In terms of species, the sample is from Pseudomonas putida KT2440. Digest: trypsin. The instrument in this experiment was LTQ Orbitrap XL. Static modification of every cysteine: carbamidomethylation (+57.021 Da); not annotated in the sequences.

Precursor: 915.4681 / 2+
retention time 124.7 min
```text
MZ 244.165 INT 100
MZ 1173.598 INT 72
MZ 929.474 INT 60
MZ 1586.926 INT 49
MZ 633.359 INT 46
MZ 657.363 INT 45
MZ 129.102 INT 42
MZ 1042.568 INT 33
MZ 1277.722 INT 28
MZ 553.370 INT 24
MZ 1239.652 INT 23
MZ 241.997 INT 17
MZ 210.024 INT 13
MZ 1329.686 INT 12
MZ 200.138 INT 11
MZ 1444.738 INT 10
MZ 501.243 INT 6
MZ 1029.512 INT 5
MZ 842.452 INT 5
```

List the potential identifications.
1. AKWDGVMISANPGTQVR - confident

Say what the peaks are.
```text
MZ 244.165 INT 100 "unassigned"
MZ 1173.598 INT 72 "y11"
MZ 929.474 INT 60 "y9"
MZ 1586.926 INT 49 "unassigned"
MZ 633.359 INT 46 "unassigned"
MZ 657.363 INT 45 "y6"
MZ 129.102 INT 42 "unassigned"
MZ 1042.568 INT 33 "y10"
MZ 1277.722 INT 28 "unassigned"
MZ 553.370 INT 24 "unassigned"
MZ 1239.652 INT 23 "unassigned"
MZ 241.997 INT 17 "unassigned"
MZ 210.024 INT 13 "unassigned"
MZ 1329.686 INT 12 "y13"
MZ 200.138 INT 11 "b2"
MZ 1444.738 INT 10 "unassigned"
MZ 501.243 INT 6 "b4"
MZ 1029.512 INT 5 "unassigned"
MZ 842.452 INT 5 "y8"
```

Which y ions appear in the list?
y6, y8, y9, y10, y11 and y13.

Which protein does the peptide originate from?
Peptidase, M23/M37 family (PP_5057, Q88CX3), residues 337 to 353.

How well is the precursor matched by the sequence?
That is an error of -2.1 ppm, since the calculated m/z is 915.4700.

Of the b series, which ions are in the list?
b2 and b4.